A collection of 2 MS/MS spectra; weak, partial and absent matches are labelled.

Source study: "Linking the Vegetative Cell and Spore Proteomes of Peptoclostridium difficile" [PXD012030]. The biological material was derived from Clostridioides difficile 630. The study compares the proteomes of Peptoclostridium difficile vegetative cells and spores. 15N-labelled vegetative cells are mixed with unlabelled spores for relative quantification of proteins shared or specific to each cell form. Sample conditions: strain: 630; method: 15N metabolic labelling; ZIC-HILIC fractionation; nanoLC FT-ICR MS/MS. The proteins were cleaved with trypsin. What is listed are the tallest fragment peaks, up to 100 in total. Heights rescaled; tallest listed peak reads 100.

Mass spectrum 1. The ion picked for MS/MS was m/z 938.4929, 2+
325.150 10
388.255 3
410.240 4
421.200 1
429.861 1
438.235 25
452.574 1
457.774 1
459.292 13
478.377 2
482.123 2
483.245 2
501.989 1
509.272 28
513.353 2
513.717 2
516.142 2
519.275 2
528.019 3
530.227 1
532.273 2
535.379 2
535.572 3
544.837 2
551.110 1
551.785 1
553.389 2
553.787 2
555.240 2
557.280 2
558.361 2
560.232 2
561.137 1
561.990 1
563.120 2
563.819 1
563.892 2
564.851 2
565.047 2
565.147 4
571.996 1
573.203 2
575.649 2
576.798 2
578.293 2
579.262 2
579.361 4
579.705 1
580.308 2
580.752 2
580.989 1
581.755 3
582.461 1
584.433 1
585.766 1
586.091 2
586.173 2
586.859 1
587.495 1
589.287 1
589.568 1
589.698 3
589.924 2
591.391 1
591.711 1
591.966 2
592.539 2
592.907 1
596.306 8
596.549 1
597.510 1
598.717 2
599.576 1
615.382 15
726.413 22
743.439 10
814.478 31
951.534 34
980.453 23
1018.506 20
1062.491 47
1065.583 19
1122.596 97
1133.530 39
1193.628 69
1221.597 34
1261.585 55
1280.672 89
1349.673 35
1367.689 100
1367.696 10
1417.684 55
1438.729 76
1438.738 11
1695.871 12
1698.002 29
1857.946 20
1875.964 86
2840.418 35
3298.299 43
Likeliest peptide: AN(-17.03)GVIASSAGNHAQGVALGAK (0.70)
Peak annotations: b4 = 325.150 | y4 = 388.255 | a5 = 410.240 | b5 = 438.235 | y5 = 459.292 | b6 = 509.272 | y6 = 558.361 | b7-H2O = 578.293 | b7 = 596.306 | y7 = 615.382 | y8-NH3 = 726.413 | y8 = 743.439 | y9 = 814.478 | y10 = 951.534 | b12 = 1062.491 | y11 = 1065.583 | y12 = 1122.596 | b13 = 1133.530 | y13 = 1193.628 | b14 = 1261.585 | y14 = 1280.672 | y15 = 1367.696 | b16 = 1417.684 | y16 = 1438.738 | precursor = 1875.964

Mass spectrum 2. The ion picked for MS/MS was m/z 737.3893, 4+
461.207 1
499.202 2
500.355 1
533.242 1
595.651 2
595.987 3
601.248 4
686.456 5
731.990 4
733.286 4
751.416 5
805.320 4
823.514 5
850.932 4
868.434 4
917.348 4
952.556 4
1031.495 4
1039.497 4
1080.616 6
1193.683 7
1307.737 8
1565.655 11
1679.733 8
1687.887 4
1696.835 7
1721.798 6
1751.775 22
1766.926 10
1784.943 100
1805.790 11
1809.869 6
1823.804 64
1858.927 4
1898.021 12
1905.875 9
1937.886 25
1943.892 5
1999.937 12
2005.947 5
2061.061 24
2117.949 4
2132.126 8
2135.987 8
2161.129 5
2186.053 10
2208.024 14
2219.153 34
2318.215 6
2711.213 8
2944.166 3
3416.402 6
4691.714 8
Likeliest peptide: LTN(+0.98)GIEVSAYIPGEGHNLQEHSVVLIR (0.85)
Peak annotations: y4 = 500.355 | y16^3 = 595.651 | y16^3+i = 595.987 | y6 = 686.456 | y13^2 = 751.416 | y7 = 823.514 | b9-H2O = 868.434 | y8 = 952.556 | b10-H2O = 1031.495 | y9 = 1080.616 | y11 = 1307.737 | y15 = 1687.887 | y16-H2O = 1766.926 | y16 = 1784.943 | y17 = 1898.021 | y19 = 2132.126 | y20 = 2219.153 | y21 = 2318.215